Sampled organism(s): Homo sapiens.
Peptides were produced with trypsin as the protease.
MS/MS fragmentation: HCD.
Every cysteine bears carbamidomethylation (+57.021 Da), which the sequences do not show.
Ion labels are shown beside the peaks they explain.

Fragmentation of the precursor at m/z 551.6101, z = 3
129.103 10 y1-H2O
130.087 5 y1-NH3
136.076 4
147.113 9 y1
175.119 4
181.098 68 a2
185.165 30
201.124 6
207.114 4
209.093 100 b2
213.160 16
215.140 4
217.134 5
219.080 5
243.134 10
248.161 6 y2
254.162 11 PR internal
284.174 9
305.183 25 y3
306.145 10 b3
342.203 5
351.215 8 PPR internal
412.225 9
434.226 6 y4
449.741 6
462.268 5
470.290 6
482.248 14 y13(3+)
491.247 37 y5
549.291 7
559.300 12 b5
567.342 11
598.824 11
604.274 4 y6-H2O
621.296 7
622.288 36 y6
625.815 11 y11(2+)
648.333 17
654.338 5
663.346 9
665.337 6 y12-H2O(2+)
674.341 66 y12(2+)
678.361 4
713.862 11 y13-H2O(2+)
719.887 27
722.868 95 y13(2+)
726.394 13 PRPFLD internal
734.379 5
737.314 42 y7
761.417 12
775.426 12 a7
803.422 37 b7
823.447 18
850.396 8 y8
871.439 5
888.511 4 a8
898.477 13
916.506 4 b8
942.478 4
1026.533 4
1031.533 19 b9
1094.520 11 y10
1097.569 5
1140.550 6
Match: [Gln->pyro-Glu]-QPPPRPFLDMGEGTK
Estimated confidence: 0.99
Mods: cyclisation to pyroglutamate on the N-terminus; Calculated mass: 1651.8028 Da; Mass error: +3.4 ppm; From protein: B-cell antigen receptor complex-associated protein alpha chain (CD79A, P11912); Protein's organism: Homo sapiens; Residues the ladder does not order: Q1-P2, P6-F7